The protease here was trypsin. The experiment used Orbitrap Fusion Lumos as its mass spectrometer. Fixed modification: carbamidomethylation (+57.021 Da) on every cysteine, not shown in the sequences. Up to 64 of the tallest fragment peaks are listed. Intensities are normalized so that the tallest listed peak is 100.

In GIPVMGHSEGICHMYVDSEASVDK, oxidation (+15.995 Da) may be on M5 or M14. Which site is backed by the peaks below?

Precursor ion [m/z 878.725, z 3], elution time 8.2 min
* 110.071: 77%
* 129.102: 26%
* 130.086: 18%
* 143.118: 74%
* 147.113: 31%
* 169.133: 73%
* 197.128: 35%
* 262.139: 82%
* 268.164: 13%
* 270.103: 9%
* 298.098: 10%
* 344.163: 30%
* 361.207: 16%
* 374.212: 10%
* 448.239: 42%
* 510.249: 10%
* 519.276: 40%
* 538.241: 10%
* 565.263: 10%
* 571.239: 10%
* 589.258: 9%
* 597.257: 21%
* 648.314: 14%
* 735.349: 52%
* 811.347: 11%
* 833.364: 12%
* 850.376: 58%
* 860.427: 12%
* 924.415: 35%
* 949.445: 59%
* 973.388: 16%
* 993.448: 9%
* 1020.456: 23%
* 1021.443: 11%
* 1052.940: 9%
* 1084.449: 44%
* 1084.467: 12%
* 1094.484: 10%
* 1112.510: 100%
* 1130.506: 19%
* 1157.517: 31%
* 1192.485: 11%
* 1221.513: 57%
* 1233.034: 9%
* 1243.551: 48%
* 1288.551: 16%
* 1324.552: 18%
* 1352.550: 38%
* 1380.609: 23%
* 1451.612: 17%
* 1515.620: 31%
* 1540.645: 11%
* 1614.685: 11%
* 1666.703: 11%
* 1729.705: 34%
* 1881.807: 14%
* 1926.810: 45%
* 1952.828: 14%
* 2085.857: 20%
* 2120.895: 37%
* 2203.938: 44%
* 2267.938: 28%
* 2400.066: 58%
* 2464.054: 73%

The modification is placed on M5, which gives GIPVM(ox)GHSEGICHMYVDSEASVDK. M5 fits y11 at 1243.551, y17 at 1926.810 and y19 at 2120.895; the alternative, M14, fails to.

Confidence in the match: 0.99
Peak annotations: y10 = 1112.510 | y2 = 262.139 | imm(H) = 110.071 | a2 = 143.118 | y22 = 2464.054 | internal-PV-CO = 169.133 | y9 = 949.445 | y22-CH4SO = 2400.066 | y8 = 850.376 | y7 = 735.349 | y11 = 1243.551 | y17 = 1926.810 | y20-CH4SO = 2203.938 | y4 = 448.239 | y5 = 519.276 | y19 = 2120.895 | b9 = 924.415 | internal-PV = 197.128 | y1 = 147.113 | internal-PVM(ox) = 344.163 | y20 = 2267.938 | y1-H2O = 129.102 | y12 = 1380.609 | y1-NH3 = 130.086 | y3 = 361.207 | b17-H2O = 1881.807 | y6 = 648.314 | b3 = 268.164 | b9-CH4SO = 860.427 | y13 = 1540.645 | internal-PVM(ox)GH = 538.241 | internal-CH = 298.098 | internal-CH-CO = 270.103